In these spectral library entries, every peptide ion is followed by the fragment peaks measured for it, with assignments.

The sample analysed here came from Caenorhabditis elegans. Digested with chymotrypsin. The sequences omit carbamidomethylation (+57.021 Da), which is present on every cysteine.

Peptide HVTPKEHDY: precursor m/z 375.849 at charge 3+
110.072[100.0] <immonium H>;
119.049[6.9];
129.102[52.2];
136.076[76.9] <immonium Y>;
156.077[8.7];
164.119[14.6];
165.055[27.8];
171.113[4.1];
173.129[6.5] <internal VT-CO>;
175.119[5.9];
182.081[27.8] <y1>;
192.113[5.3];
201.124[6.4] <internal VT>;
209.140[86.4] <a2>;
216.066[5.6];
221.104[18.1];
226.156[15.2] <internal PK>;
237.088[5.2];
237.135[68.9] <b2>;
239.114[4.3] <internal EH-CO>;
244.166[3.5];
249.099[26.4] <internal EH-H2O>;
251.103[10.0];
253.094[20.0] <internal HD>;
255.146[5.1];
262.072[5.9];
267.109[28.8] <internal EH>;
271.104[12.6];
272.172[6.0];
276.146[56.9];
297.109[4.9] <y2>;
302.162[9.3];
320.173[5.0] <b3-H2O>;
327.203[5.9] <internal TPK>;
338.183[26.8] <b3>;
355.198[5.1] <internal PKE>;
364.126[14.4] <internal EHD-H2O>;
367.209[5.0];
371.241[5.1];
382.136[16.6] <internal EHD>;
395.205[5.9] <internal KEH>;
423.199[5.2];
434.168[12.8] <y3>;
438.237[4.8];
456.246[5.2] <internal TPKE>;
464.262[15.4];
484.325[10.1];
492.257[11.0] <internal PKEH>;
510.231[5.5] <internal KEHD>;
521.284[7.5];
545.200[4.2] <y4-H2O>;
553.321[3.6];
563.210[4.2] <y4>;
565.310[6.9];
575.295[4.1];
593.305[9.6];
607.284[10.0] <internal PKEHD>;
625.295[6.3];
673.368[7.2];
691.306[5.0] <y5>;
708.332[4.6];
757.412[5.3];
783.428[5.4];
801.439[30.7]
ID confidence: very strong

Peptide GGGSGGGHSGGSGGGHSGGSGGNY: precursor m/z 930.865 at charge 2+
154.267[13.3];
156.417[13.5];
163.703[13.0];
170.122[13.1];
172.735[14.4];
176.092[21.7];
193.119[36.4];
195.088[23.2] <internal GH>;
205.119[44.1];
225.099[21.8] <internal HS>;
231.600[16.0];
279.097[22.5] <y2-NH3>;
281.136[19.3];
298.116[16.1] <b5-H2O>;
316.125[19.1] <b5>;
338.523[15.9];
395.132[17.3];
411.157[15.8];
411.889[17.2];
412.158[40.1] <b7-H2O>;
422.750[18.4];
503.210[15.4];
510.207[25.3];
539.233[72.2] <a8>;
540.212[21.3];
549.217[38.0] <b8-H2O>;
567.228[84.1] <b8>;
570.285[16.3];
579.225[21.4];
582.235[31.1] <b16^2>;
597.240[32.2];
609.246[18.8];
616.744[25.5] <b17-H2O^2>;
654.261[100.0] <b9>;
682.767[28.7] <b19^2>;
684.273[19.0];
698.278[29.4] <y8>;
709.103[30.4];
711.282[49.9] <b10>;
738.549[16.5];
750.292[26.3] <b11-H2O>;
768.306[33.1] <b11>;
783.309[25.7] <b22^2>;
786.812[19.7];
798.307[29.7];
840.335[28.4] <b23^2>;
855.336[25.4] <b12>;
867.336[23.6];
1008.384[24.4] <b15-H2O>;
1026.400[79.3] <b15>;
1060.021[19.1];
1113.438[34.1];
1135.468[47.2] <a16>;
1163.464[66.3] <b16>;
1207.478[30.3] <y15>;
1232.480[27.1] <b17-H2O>;
1250.488[64.0] <b17>;
1276.498[42.1] <y16-H2O>;
1294.507[50.9] <y16>;
1592.560[19.1];
1661.635[34.8] <b23-H2O>;
1823.701[23.4];
1842.708[23.9]
ID confidence: very strong